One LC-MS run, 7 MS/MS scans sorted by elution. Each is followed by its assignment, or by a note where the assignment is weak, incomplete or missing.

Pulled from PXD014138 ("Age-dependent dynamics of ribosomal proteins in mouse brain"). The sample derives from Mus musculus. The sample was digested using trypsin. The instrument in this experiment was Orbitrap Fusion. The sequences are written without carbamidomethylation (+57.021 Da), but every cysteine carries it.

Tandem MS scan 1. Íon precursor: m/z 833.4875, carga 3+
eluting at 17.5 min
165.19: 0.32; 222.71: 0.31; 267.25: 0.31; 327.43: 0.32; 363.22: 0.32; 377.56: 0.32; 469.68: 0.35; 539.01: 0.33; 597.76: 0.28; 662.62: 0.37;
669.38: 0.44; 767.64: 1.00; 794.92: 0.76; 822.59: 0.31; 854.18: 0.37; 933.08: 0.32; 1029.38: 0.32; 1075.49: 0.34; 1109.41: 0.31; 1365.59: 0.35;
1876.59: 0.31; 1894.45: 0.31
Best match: no reliable match

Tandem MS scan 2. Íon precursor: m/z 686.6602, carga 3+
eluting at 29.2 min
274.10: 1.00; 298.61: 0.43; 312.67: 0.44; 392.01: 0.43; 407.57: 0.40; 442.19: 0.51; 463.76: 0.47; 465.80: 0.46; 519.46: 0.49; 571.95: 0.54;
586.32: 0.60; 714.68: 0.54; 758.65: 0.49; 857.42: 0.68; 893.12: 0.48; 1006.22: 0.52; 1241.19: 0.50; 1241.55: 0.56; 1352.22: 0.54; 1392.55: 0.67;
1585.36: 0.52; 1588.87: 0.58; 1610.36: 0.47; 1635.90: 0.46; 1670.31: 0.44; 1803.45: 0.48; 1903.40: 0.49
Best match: SDAAPAASDSKPSSAEPAPSSK
Confidence in the match: 0.60
Could also be: anything else, 0.40
Annotation:
y(6) 586.32
y(18)^2+ 857.42
b(3) 274.10
b(5) 442.19

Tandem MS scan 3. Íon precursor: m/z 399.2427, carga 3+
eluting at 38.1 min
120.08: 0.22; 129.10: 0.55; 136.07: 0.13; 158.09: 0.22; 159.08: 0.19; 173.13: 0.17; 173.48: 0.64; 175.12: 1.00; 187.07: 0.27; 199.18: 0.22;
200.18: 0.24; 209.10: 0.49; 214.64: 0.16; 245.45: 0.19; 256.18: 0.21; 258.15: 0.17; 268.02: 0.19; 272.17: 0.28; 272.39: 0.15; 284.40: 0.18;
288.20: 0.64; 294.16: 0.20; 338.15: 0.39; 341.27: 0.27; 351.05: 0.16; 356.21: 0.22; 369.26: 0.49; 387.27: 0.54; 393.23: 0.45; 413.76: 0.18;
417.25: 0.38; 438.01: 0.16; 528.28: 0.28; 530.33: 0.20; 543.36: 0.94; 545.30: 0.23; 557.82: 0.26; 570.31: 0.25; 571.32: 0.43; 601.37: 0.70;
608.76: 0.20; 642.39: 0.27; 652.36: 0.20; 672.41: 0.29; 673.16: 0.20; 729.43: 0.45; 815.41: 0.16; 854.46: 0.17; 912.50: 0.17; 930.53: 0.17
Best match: no reliable match

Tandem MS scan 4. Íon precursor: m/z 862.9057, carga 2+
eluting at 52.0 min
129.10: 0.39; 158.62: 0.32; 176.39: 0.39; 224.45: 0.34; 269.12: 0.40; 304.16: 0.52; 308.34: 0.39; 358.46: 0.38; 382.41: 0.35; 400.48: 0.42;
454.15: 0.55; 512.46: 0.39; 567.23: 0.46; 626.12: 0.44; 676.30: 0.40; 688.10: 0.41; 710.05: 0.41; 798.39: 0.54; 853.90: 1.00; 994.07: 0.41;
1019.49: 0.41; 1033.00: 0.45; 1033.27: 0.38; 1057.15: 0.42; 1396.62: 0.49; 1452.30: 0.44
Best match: unidentified

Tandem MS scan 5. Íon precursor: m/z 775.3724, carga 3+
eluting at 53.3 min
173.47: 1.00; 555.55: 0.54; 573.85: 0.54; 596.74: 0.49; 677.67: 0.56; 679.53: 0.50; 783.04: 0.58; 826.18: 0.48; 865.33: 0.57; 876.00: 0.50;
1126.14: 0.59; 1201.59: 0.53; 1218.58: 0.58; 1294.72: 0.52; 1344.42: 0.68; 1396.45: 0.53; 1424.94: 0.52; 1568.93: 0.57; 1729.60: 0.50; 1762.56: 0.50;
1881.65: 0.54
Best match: none found

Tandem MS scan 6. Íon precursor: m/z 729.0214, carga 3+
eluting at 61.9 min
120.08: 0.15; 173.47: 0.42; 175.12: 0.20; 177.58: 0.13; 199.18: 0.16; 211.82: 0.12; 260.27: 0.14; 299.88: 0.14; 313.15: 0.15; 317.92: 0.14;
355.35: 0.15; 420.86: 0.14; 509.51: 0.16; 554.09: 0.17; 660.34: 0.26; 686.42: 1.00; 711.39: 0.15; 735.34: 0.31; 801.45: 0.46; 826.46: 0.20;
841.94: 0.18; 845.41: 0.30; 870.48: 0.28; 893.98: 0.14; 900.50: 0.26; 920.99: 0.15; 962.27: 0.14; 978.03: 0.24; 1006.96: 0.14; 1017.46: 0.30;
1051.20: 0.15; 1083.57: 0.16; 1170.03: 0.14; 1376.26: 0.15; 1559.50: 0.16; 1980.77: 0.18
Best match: not identified

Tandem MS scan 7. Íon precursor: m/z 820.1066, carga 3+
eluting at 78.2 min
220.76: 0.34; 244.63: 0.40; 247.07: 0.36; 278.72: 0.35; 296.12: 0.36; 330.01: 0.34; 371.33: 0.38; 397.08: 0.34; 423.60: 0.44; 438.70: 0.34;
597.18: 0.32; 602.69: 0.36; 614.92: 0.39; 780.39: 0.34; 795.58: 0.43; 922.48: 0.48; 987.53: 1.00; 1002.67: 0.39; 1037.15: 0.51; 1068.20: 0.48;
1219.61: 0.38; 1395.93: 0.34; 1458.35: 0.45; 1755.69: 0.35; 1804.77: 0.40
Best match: no peptide assigned